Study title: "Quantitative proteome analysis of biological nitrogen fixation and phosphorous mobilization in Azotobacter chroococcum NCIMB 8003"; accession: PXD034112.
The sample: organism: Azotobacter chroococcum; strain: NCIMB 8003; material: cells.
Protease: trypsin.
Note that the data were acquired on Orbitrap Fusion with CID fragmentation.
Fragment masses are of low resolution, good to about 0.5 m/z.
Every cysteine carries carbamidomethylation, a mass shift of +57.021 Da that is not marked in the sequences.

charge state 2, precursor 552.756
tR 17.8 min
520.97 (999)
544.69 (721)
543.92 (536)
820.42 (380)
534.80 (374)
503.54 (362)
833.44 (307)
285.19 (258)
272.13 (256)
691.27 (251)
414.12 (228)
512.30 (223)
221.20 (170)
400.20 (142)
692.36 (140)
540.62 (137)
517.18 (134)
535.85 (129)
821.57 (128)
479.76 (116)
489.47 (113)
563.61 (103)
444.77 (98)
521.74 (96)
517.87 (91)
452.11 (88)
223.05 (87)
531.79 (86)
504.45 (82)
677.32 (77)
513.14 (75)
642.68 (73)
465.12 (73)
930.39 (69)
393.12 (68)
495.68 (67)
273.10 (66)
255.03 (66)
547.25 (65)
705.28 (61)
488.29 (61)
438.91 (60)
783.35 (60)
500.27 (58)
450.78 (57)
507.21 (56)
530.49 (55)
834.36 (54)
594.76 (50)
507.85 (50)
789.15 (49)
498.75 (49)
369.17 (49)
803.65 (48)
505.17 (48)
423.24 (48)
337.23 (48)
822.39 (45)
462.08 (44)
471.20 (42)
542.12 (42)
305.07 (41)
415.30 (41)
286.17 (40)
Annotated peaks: [(272.13, "y2 +PR"), (400.20, "y3 +Q"), (691.27, "y5 +QY"), (820.42, "y6 +E"), (285.19, "b2 +M[+15.9949]H"), (414.12, "b3 +E"), (542.12, "b4 +Q"), (705.28, "b5 +Y"), (833.44, "b6 +Q"), (930.39, "b7 +P"), (677.32, "a5"), (543.92, "p-H2O(2+)"), (544.69, "p-NH3(2+)"), (415.30, "b3 M+1"), (692.36, "y5 M+1"), (821.57, "y6 M+1"), (834.36, "b6 M+1")]
What it could be: {"M[+15.9949]HEQYQPR": 0.99}
Modified residues: oxidation on M1; Formula: C46H69N15O15S; Share of listed intensity explained: 42%; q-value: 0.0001